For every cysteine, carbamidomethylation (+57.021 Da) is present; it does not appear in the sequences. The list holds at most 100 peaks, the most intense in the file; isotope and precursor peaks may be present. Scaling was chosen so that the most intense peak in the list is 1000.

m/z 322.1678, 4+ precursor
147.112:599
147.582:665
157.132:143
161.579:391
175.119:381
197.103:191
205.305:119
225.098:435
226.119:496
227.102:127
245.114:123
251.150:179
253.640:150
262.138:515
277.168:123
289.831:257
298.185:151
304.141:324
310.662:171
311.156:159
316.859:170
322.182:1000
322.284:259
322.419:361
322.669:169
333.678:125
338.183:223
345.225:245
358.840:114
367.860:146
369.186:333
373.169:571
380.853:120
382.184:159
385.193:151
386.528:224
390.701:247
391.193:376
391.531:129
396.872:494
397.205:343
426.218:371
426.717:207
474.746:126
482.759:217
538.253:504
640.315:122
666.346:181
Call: PSHLANKFEDK [0.99]
Mods: none
Chemical formula: C57H88N16O18
Calculated mass: 1284.6463 Da
Precursor mass error: -3.2 ppm
Intensity explained: 51%
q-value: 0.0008
Measured neutral mass: 1284.642 Da
Assigned peaks:
- 147.112: y1
- 373.169: y3-H2O
- 262.138: y2
- 538.253: y4
- 396.872: y10(3+)
- 225.098: int. SH
- 161.579: b3(2+)
- 426.218: y7(2+)
- 397.205: y10(3+)+i
- 304.141: b3-H2O
- 390.701: y6(2+)
- 338.183: int. SHL
- 482.759: y8(2+)
- 426.717: y7(2+)+i
- 197.103: int. SH-CO
- 666.346: y5
- 251.150: int. HL
- 310.662: b6(2+)
- 382.184: y6-NH3(2+)
- 253.640: b5(2+)
- 367.860: y9(3+)
- 333.678: y5(2+)
- 245.114: y2-NH3

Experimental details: The sample was obtained from Cricetulus griseus. Experimental condition: strain: CHO-K1 (monoclonal antibody producing); material: cells; medium: SFM-II; treatment: temperature shift to 31 °C. Protein digestion was performed with trypsin. Measured on Orbitrap Eclipse (HCD).